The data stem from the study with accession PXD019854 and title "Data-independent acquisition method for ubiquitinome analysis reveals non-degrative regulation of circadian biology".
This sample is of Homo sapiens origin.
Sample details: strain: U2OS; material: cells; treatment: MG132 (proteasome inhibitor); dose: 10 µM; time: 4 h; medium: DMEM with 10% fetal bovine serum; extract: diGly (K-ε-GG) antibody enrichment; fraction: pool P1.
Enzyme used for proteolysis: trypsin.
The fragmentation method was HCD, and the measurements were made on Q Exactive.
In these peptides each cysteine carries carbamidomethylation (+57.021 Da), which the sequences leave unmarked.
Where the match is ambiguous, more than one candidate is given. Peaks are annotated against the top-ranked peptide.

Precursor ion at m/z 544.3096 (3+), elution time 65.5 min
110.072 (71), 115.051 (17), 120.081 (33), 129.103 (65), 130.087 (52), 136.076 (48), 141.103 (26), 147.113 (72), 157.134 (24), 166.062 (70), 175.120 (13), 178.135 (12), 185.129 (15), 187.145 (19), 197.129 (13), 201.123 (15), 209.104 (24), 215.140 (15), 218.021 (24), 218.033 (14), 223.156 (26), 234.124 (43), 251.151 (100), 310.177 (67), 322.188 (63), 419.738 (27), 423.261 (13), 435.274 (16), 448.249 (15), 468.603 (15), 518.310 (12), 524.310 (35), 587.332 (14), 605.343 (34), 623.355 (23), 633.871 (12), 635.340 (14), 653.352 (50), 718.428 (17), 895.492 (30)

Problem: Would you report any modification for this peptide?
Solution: Yes, the following: a diglycine remnant of ubiquitin on K8.

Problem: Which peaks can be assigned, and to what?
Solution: 147.11 = y1 +K, 310.18 = y2 +Y, 423.26 = y3 +L, 524.31 = y4 +T, 653.35 = y5 +E, 895.49 = y6 +K[GG], 448.25 = y6 2+, 251.15 = b2 +IH, 322.19 = b3 +A, 435.27 = b4 +L, 623.36 = b6 +TS, 129.10 = y1-H2O, 130.09 = y1-NH3, 635.34 = y5-H2O, 518.31 = b5-H2O, 605.34 = b6-H2O, 718.43 = b7-H2O, 223.16 = a2, 157.13 = internal-AL-CO, 185.13 = internal-AL, 187.15 = internal-LT-CO, 197.13 = internal-LT-H2O, 201.12 = internal-SL, 209.10 = internal-HA, 215.14 = internal-LT, 110.07 = imm. H, 136.08 = imm. Y

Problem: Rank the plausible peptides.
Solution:
#1 IHALTSLK[GG]ETLYK, 99%